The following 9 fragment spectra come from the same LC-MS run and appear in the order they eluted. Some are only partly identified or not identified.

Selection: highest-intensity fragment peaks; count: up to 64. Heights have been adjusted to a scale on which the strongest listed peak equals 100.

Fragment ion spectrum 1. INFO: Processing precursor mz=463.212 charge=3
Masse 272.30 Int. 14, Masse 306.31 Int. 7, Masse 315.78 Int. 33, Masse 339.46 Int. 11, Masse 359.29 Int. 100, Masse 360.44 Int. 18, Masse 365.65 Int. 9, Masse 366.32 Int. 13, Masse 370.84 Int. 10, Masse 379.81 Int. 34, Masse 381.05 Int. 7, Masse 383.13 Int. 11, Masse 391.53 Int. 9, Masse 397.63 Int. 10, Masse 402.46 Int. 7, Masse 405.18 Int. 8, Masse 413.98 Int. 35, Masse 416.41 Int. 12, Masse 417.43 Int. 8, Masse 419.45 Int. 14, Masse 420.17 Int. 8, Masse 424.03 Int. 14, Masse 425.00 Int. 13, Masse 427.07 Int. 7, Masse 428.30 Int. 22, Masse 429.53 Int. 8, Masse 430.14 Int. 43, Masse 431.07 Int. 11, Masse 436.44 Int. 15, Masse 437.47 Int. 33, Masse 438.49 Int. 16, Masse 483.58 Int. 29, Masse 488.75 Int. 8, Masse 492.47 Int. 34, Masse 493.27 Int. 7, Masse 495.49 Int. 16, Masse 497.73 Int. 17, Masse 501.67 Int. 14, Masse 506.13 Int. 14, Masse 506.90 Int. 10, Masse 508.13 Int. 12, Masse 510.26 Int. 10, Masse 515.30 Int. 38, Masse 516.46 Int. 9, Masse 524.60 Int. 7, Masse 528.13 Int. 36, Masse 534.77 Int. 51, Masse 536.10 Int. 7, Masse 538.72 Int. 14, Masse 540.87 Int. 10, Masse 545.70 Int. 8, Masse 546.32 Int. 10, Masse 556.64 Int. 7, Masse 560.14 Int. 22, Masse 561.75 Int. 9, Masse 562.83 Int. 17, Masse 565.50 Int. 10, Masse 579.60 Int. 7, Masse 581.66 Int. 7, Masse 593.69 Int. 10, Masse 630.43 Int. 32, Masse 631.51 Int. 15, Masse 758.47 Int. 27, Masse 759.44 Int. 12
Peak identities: 272.30: y2; 359.29: y3; 630.43: y6; 315.78: y6²⁺; 528.13: b4; 758.47: b6; 379.81: b6²⁺; 437.47: b7²⁺; 510.26: b4-H2O; 515.30: y5 or b9²⁺; 360.44: y3 M+1; 631.51: y6 M+1
Assignment: FQHDTEN(deam)GVSPR
Match probability: 0.95
Other possibilities: nothing close
Formula: C58H86N18O22
Monoisotopic mass: 1386.6164 Da

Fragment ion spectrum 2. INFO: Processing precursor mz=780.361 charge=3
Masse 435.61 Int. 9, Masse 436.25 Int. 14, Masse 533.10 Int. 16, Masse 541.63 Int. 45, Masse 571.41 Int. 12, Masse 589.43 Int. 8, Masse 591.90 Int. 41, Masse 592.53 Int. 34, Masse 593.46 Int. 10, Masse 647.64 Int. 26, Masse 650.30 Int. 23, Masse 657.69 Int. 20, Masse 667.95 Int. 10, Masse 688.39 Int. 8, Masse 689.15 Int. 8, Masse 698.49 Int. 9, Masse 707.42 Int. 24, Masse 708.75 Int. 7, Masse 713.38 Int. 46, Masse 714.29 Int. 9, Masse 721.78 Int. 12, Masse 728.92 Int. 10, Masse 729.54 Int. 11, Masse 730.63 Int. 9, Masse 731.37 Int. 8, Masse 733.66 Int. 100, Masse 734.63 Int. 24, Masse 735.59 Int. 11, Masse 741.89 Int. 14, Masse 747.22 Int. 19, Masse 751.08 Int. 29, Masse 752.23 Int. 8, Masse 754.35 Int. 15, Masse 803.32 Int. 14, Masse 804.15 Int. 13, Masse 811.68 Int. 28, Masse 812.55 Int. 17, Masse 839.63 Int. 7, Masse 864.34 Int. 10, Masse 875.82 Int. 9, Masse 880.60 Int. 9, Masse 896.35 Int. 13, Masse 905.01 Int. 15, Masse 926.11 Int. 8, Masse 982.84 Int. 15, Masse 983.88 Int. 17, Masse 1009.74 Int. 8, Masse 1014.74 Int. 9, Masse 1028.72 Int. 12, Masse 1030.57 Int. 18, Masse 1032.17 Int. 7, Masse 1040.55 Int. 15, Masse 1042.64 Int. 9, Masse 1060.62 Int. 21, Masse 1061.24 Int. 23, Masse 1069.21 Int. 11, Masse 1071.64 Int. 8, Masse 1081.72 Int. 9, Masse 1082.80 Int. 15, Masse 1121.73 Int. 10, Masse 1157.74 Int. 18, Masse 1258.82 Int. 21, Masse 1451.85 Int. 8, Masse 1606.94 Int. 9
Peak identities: 733.66: y6; 591.90: y10²⁺; 875.82: y14²⁺; 983.88: y16²⁺; 1040.55: y17²⁺; 1069.21: y18²⁺; 713.38: y18³⁺; 589.43: b6; 864.34: b8; 926.11: b16²⁺; 541.63: y13³⁺ or y9²⁺; 734.63: y6 M+1
Assignment: TTGNNTKFYETPN(deam)HPFQGER
Match probability: 0.45
Other possibilities: TTGNNTKFYETPNHPFQ(deam)GER, probability 0.20; TTGN(deam)NTKFYETPNHPFQGER, probability 0.10
The doubt is over which residue is modified.

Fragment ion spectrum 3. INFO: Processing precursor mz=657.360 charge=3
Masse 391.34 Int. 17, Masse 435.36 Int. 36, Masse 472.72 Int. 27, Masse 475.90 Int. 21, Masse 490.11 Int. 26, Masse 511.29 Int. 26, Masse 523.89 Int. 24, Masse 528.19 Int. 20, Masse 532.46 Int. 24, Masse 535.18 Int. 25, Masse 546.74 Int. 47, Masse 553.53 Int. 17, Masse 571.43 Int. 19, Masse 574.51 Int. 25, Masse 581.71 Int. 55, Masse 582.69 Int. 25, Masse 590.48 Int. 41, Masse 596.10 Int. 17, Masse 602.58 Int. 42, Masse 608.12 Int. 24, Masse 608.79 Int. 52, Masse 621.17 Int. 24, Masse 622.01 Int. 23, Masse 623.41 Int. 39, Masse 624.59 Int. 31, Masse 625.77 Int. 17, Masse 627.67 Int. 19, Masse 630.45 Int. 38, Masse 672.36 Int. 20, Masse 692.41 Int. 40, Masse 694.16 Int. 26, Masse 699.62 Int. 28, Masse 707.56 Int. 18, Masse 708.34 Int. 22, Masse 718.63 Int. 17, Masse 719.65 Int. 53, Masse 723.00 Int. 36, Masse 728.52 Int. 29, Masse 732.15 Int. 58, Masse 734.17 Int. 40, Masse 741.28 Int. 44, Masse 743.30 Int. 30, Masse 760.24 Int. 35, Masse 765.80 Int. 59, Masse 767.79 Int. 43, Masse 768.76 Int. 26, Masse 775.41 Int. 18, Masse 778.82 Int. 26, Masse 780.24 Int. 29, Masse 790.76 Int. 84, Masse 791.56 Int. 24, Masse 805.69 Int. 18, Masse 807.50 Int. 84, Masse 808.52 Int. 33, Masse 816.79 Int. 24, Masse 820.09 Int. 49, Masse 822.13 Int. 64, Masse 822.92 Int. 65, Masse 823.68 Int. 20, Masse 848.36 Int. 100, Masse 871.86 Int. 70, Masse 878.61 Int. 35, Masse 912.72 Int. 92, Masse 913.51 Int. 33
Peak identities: 435.36: y3; 692.41: y6; 807.50: y7; 878.61: y8; 490.11: b9²⁺; 546.74: b10²⁺; 553.53: y10²⁺ or a5; 808.52: y7 M+1
Assignment: IVRLVDAPNLADGEAIM(ox)R via the M+1 peak
Match probability: 0.90
Other possibilities: IVRLVDAPN(deam)LADGEAIM(ox)R, probability 0.05
The 1 Da shift has two readings: isotope or deamidation.
Formula: C84H145N25O27S
Monoisotopic mass: 1968.0462 Da

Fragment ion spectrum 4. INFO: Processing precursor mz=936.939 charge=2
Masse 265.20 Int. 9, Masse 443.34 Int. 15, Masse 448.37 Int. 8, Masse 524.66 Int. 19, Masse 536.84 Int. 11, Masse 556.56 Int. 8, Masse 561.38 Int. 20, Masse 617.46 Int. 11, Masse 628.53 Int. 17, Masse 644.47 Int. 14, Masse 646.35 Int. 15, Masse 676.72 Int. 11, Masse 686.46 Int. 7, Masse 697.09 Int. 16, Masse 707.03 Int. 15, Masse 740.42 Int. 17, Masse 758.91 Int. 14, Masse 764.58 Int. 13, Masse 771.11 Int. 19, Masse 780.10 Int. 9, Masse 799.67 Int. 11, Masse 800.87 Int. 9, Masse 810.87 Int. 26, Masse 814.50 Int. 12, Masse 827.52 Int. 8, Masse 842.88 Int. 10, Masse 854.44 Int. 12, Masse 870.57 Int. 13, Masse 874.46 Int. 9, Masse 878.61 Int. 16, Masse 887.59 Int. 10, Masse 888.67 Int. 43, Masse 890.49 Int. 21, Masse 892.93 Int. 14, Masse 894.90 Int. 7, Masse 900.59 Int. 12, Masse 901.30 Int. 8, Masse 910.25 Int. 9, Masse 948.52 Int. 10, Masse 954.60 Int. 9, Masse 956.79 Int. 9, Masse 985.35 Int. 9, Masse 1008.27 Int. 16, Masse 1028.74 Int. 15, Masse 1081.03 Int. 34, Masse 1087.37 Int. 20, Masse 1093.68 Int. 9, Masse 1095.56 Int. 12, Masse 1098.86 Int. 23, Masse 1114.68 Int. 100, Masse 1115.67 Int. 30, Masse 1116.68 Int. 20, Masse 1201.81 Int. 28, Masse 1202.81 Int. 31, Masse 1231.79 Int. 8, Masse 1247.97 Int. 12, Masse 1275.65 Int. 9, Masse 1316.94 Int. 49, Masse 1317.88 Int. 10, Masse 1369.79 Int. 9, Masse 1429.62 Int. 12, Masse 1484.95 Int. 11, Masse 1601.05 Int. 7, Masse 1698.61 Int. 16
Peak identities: 561.38: y5; 676.72: y6; 888.67: y8; 1114.68: y10; 1201.81: y11; 1316.94: y12; 1429.62: y13; 780.10: y14²⁺; 443.34: b4; 556.56: b5; 870.57: y8-H2O; 740.42: b7-H2O; 827.52: a8 or y15-H2O²⁺; 1115.67: y10 M+1; 1317.88: y12 M+1
Assignment: EALEIDSPEPDDGMVVR via the M+1 peak
Match probability: 0.99
Other possibilities: nothing close
Formula: C78H126N20O31S
Monoisotopic mass: 1870.8619 Da

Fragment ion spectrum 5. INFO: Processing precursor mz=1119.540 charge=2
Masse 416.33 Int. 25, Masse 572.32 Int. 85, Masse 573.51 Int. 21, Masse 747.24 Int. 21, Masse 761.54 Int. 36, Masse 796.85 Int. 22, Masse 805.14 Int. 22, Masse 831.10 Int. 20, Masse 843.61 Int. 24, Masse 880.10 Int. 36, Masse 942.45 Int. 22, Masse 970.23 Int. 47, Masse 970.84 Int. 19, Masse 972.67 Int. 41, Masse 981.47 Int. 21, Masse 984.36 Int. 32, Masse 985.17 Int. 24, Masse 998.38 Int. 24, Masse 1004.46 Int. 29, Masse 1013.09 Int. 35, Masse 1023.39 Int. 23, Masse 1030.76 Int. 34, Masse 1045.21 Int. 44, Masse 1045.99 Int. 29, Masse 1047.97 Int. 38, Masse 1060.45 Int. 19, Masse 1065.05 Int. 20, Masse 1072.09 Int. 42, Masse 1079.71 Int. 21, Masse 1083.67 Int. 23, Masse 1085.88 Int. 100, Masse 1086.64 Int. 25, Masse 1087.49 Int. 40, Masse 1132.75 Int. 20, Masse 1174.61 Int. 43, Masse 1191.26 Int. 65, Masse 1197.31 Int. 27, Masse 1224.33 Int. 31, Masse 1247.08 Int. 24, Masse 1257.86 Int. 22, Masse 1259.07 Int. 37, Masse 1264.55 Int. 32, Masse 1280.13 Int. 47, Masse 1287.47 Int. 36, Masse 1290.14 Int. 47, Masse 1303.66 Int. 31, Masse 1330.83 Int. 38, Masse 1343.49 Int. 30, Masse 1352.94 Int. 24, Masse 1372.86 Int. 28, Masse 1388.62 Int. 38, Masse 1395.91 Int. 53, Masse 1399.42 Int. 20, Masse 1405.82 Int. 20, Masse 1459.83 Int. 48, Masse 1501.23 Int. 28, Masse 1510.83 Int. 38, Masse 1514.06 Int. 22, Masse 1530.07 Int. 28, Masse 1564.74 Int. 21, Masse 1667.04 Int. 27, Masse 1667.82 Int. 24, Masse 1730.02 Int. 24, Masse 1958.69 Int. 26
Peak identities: 416.33: y3; 572.32: y5; 843.61: y8; 1085.88: y10; 1257.86: y12; 1372.86: y13; 1459.83: y14; 1730.02: y17; 981.47: b9; 1395.91: b13; 1510.83: b14; 1667.04: b16; 761.54: b7-H2O; 573.51: y5 M+1
Assignment: TLYMQAASDGDELN(deam)GVGVIQR
Match probability: 0.90
Other possibilities: nothing close
Formula: C94H152N26O35S
Monoisotopic mass: 2237.0634 Da

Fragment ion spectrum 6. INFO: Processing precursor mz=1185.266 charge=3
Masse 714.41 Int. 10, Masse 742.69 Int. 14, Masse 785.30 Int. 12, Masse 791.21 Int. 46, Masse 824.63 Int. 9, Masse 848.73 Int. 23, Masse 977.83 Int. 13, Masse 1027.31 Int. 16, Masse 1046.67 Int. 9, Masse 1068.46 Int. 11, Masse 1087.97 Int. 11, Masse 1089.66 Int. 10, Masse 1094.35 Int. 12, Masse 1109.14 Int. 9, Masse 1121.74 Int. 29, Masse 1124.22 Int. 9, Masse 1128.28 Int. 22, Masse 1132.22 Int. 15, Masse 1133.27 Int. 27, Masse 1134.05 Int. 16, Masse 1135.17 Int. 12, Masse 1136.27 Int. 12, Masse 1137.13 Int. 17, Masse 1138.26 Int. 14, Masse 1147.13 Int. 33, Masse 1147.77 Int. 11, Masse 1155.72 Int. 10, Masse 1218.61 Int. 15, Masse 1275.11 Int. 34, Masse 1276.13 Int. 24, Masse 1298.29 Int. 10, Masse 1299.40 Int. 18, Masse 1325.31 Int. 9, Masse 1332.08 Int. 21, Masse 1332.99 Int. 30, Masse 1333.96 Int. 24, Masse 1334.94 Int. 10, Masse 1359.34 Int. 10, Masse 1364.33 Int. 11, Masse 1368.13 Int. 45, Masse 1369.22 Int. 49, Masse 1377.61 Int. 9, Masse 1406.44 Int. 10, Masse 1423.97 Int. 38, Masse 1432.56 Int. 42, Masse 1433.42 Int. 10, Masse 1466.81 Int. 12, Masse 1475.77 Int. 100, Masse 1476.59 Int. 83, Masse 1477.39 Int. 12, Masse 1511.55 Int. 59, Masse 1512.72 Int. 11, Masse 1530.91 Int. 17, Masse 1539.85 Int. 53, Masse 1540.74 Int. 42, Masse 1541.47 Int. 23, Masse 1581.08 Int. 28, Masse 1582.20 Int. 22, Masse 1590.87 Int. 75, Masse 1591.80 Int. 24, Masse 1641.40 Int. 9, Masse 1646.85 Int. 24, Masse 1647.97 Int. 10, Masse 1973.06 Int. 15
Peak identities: 1133.27: y21²⁺; 1218.61: y23²⁺; 1275.11: y24²⁺; 1332.99: y25²⁺; 1368.13: y26²⁺; 1432.56: y27²⁺; 1511.55: y29²⁺; 1539.85: y30²⁺; 1646.85: y32²⁺; 1973.06: b20; 1124.22: y21-H2O²⁺; 1359.34: y26-H2O²⁺; 1530.91: y30-H2O²⁺
Assignment: NM(ox)ITGASQADNAVLVVAADDGVAPQ(deam)TREHVFLAR
Match probability: 0.60
Other possibilities: nothing close

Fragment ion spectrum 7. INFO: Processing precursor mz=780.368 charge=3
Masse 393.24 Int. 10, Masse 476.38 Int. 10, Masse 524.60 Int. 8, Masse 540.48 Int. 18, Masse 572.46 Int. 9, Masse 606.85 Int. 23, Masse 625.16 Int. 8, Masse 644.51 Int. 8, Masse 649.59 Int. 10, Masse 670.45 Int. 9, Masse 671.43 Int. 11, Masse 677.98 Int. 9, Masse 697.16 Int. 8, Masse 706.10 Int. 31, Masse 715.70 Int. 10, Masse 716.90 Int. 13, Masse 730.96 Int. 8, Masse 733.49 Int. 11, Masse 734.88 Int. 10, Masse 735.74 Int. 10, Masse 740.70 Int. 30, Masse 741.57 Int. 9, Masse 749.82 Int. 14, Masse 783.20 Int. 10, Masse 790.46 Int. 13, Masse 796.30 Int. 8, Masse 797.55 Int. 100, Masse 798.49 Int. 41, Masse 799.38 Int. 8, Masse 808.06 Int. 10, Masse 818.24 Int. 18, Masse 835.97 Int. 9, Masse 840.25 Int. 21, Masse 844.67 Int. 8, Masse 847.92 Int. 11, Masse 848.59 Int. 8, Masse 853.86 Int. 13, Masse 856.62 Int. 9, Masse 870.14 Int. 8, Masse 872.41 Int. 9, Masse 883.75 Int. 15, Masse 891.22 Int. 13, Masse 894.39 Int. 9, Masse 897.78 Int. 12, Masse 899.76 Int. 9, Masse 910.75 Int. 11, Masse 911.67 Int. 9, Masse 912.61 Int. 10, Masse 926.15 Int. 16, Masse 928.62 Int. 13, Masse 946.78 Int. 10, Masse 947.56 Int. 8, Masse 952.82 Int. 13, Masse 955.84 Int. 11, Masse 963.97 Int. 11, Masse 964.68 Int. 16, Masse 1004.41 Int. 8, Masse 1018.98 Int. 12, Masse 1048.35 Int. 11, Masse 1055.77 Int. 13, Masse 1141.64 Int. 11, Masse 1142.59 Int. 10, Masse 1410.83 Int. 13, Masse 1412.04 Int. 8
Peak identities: 540.48: y4; 740.70: y6; 797.55: y7; 910.75: y8; 883.75: b9; 1141.64: b11; 706.10: b14-H2O²⁺; 741.57: y6 M+1; 798.49: y7 M+1; 1142.59: b11 M+1
Assignment: LLGEAQGDVEEAESLGAEFM(ox)AR via the M+1 peak
Match probability: 0.90
Other possibilities: nothing close
Formula: C98H156N26O38S
Monoisotopic mass: 2337.0795 Da

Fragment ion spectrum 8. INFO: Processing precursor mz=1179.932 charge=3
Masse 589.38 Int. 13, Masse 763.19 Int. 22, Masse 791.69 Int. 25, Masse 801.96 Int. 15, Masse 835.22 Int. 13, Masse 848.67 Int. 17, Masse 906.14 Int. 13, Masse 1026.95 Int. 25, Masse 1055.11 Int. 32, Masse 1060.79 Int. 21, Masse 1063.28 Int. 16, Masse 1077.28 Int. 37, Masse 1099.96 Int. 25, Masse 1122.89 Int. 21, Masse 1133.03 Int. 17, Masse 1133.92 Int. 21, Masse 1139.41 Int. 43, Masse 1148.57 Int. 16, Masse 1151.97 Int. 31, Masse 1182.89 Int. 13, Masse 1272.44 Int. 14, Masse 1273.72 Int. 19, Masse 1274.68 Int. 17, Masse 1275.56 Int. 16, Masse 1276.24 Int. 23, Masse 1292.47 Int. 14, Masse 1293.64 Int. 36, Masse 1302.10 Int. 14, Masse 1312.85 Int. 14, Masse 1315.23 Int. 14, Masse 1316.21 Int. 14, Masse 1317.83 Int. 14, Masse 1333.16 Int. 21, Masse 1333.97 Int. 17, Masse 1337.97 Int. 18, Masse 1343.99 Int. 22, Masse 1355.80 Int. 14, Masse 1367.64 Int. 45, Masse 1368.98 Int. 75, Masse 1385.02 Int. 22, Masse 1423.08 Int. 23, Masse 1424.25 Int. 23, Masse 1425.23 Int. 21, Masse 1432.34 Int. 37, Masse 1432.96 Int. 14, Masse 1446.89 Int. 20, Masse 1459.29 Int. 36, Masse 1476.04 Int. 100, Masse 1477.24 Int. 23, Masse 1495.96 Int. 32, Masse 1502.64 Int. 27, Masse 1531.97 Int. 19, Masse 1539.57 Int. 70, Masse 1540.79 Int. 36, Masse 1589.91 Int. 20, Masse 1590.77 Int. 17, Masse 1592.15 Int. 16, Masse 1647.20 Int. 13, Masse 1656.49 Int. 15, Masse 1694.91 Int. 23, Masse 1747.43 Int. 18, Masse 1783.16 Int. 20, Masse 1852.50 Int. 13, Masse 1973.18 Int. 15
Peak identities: 763.19: y13²⁺; 791.69: y14²⁺; 1133.03: y21²⁺; 1182.89: y22²⁺; 1333.16: y25²⁺; 1432.34: y27²⁺; 1476.04: y28²⁺; 1539.57: y30²⁺; 1273.72: b13; 1026.95: y19²⁺ or y30³⁺; 1060.79: y31³⁺ or b31³⁺; 1647.20: y32²⁺ or b32²⁺; 1274.68: b13 M+1
Assignment: NMITGASQADNAVLVVAADDGVAPQ(deam)TREHVFLAR
Match probability: 0.70
Other possibilities: nothing close

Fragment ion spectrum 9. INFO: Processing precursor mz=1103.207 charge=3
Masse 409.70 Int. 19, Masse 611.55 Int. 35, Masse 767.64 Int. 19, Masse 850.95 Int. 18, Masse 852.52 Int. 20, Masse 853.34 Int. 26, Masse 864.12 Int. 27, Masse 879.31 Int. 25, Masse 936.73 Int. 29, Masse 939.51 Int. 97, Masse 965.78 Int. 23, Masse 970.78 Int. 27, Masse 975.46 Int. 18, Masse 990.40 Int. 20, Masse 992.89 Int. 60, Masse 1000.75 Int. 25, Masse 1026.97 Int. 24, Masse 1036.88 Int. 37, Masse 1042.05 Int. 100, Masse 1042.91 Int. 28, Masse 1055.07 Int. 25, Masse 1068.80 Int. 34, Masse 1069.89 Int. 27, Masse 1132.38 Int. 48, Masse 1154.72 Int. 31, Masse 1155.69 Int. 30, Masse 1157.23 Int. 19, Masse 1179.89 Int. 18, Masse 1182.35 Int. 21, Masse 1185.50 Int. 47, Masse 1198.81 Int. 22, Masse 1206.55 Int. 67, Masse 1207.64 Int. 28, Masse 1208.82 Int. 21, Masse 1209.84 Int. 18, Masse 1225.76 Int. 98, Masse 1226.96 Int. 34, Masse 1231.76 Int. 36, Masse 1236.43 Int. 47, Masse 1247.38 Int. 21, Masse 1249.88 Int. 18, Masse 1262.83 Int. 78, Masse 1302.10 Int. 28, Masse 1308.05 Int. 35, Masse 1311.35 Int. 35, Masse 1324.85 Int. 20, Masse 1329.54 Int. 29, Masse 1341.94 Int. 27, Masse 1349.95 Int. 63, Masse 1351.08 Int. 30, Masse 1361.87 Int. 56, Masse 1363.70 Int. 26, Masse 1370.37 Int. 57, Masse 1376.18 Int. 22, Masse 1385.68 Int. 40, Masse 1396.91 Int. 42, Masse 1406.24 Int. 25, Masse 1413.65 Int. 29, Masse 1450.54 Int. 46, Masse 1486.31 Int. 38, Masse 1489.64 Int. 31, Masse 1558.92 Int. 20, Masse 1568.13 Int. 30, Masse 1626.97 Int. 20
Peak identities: 611.55: y5; 767.64: y7; 939.51: y9; 1154.72: y11; 1225.76: y12; 1324.85: y13; 1206.55: y23²⁺; 1406.24: y28²⁺; 992.89: b20²⁺; 1042.05: b21²⁺; 1185.50: b24²⁺; 1450.54: b30²⁺; 936.73: b11-NH3; 1068.80: b22-H2O²⁺
Assignment: NGVILATGGLGQVYDHTTN(deam)AVANTGDGVAMAYR
Match probability: 0.25
Other possibilities: NGVILATGGLGQ(deam)VYDHTTNAVANTGDGVAMAYR, probability 0.20; N(deam)GVILATGGLGQVYDHTTNAVANTGDGVAMAYR, probability 0.10
The doubt is over which residue is modified.

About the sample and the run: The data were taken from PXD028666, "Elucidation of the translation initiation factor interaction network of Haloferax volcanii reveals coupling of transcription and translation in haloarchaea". The material is from Haloferax volcanii. The study maps the protein-protein interaction network of archaeal translation initiation factors and RNA polymerase subunits in Haloferax volcanii. N-terminally His6-tagged baits were overproduced in deletion or wild-type strains, affinity isolated under high salt, and co-isolated proteins identified by LC-MS/MS, with DHFR-overproducing and empty-vector strains as negative controls, in three biological replicates. Sample conditions: material: cytoplasmic extract, nickel affinity eluate; extract: His6-tag co-affinity isolation, tryptic digest. enzyme=trypsin. MS instrument: LTQ Orbitrap Velos | fragmentation: CID. Fragments were measured at unit resolution, so match them within 0.5 m/z.